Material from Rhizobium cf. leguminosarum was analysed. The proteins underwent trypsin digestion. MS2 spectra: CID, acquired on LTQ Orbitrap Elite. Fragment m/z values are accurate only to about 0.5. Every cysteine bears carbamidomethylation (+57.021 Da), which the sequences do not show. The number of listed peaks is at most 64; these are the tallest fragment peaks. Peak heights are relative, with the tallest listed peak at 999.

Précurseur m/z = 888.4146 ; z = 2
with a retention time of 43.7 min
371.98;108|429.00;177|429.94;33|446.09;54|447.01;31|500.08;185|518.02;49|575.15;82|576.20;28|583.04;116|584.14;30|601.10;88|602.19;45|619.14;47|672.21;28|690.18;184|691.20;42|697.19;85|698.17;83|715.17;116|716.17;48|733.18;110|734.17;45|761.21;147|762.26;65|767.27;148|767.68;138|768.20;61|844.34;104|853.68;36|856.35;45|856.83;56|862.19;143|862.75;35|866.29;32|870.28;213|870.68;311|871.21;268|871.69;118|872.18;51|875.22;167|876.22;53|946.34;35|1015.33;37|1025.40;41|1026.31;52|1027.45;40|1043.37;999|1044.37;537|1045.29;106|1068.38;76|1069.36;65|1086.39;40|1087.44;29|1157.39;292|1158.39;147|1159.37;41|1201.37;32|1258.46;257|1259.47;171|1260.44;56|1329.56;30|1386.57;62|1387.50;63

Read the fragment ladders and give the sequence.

Precursor m/z 888.4146 at 2+ works out to 1774.815 Da neutral mass.

y series | from C-terminus | start H2O + H+ (19.018):
y? 446.09: +427.07 = residues not identified by this step
y? 575.15: +129.06 = E
y? 690.18: +115.03 = D
y? 761.21: +71.03 = A
y? 875.22: +114.01 = N
y? 946.34: +71.12 = A
y? 1043.37: +97.03 = P
y? 1157.39: +114.02 = N
y? 1258.46: +101.07 = T
y? 1329.56: +71.10 = A
y? 1386.57: +57.01 = G
Interval from the last y ion to the full peptide (MH+): 389.25 = residues not identified by this step

b ladder from the N-terminus, baseline proton = 1.007:
b? 447.01: +446.00 = residues not identified by this step
b? 518.02: +71.01 = A
b? 619.14: +101.12 = T
b? 733.18: +114.04 = N
b? 1015.33: +282.15 = residues not identified by this step
b? 1086.39: +71.06 = A
b? 1201.37: +114.98 = D
b? 1387.50: +186.13 = perhaps W, or A + D, or E + G, or S + V (order unknown)
From the last b ion to the whole peptide (MH+, less water): 370.31 = residues not identified by this step

The complement of y 446.09 lies 56.76 from b 1387.50: G

Reading, N- to C-terminus: [gap 389.25]GATNPANADEG[gap 370.31] (unresolved stretches are given as masses).

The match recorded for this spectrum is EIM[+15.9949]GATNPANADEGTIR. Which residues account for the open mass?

389.25 = EIM[+15.9949] (calculated 389.162)
370.31 = TIR (calculated 370.233)
The whole peptide comes to 1774.816 Da, against 1774.815 measured.

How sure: 0.99
Annotation:
371.98 → b3-H2O
429.00 → b4-H2O
429.94 → b4-H2O isotope
446.09 → y4
447.01 → b4
500.08 → b5-H2O
518.02 → b5
575.15 → y5
576.20 → y5 isotope
601.10 → b6-H2O
602.19 → b6-H2O isotope
619.14 → b6
672.21 → y6-H2O
690.18 → y6
691.20 → y6 isotope
715.17 → b7-H2O
733.18 → b7
734.17 → b7 isotope
761.21 → y7
762.26 → y7 isotope
767.27 → y15(2+)
875.22 → y8
876.22 → y8 isotope
946.34 → y9
1015.33 → b10
1025.40 → y10-H2O
1026.31 → y10-NH3
1027.45 → y10-NH3 isotope
1043.37 → y10
1044.37 → y10 isotope
1068.38 → b11-H2O
1086.39 → b11
1087.44 → b11 isotope
1157.39 → y11
1158.39 → y11 isotope
1201.37 → b12
1258.46 → y12
1259.47 → y12 isotope
1329.56 → y13
1386.57 → y14
1387.50 → b14